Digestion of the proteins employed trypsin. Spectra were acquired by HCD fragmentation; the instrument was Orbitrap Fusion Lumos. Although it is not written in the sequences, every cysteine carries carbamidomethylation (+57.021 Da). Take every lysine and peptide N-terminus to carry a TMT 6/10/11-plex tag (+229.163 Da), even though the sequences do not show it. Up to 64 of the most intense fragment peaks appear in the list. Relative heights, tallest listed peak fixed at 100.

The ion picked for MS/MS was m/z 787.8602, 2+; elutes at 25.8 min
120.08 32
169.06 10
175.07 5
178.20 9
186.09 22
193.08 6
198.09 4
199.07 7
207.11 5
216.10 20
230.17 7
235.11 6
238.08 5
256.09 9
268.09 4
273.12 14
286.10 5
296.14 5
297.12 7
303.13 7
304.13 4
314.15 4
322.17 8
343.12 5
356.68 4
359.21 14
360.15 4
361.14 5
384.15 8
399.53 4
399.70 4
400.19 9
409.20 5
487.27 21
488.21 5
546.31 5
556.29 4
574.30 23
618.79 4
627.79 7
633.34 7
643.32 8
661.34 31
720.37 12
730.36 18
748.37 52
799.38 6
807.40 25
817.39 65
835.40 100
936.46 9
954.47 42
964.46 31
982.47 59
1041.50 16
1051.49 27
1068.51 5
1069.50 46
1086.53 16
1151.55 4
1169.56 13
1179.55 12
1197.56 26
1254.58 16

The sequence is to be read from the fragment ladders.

The neutral mass is 1573.706 Da for the 2+ precursor at m/z 787.8602.

Reading from the N-terminal end, the b series starts at a proton (1.007):
b1 359.21: +358.20 = E with the terminal +229.16
b2 487.27: +128.06 = Q
b3 574.30: +87.03 = S
b4 661.34: +87.04 = S
b5 748.37: +87.03 = S
b6 835.40: +87.03 = S
b7 982.47: +147.07 = F
b8 1069.50: +87.03 = S
b9 1197.56: +128.06 = Q
b10 1254.58: +57.02 = G
Taking water and the last b ion from MH+ leaves 302.12 = an unread stretch

So far the sequence reads EQSSSSFSQG[302.12 Da], with masses in place of the unread parts.

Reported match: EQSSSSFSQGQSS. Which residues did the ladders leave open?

- QSS: calculated 302.123, observed 302.12
Calculated mass 1573.706 Da; observed 1573.706 Da.

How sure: 99%
Annotated peaks: 193.08: y2 | 359.21: b1 | 487.27: b2 | 574.30: b3 | 661.34: b4 | 748.37: b5 | 835.40: b6 | 982.47: b7 | 1069.50: b8 | 1197.56: b9 | 1254.58: b10 | 175.07: y2-H2O | 303.13: y3-H2O | 360.15: y4-H2O | 361.14: y4-NH3 | 488.21: y5-H2O | 556.29: b3-H2O | 643.32: b4-H2O | 730.36: b5-H2O | 817.39: b6-H2O | 964.46: b7-H2O | 1051.49: b8-H2O | 1179.55: b9-H2O | 546.31: a3 | 633.34: a4 | 720.37: a5 | 807.40: a6 | 954.47: a7 | 1041.50: a8 | 1169.56: a9 | 186.09: internal-QG | 198.09: internal-QS-H2O | 207.11: internal-SF-CO | 216.10: internal-QS | 235.11: internal-SF | 273.12: internal-SQG | 314.15: internal-QGQ | 120.08: imm(F) | 230.17: tag ion